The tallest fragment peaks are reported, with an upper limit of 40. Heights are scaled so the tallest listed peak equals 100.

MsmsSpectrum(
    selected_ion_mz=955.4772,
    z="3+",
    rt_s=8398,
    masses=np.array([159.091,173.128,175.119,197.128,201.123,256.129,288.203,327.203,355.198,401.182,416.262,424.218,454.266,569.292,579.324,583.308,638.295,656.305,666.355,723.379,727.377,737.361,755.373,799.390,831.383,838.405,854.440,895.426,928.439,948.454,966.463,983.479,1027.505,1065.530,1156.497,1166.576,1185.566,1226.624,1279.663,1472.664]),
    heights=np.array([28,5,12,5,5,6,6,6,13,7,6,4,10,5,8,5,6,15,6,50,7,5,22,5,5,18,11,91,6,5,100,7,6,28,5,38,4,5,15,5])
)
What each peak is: no ion series assigned
Sequence: no peptide assigned

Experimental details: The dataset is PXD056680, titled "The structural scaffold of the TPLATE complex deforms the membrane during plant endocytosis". The sample material stems from Arabidopsis thaliana. Enzyme: trypsin.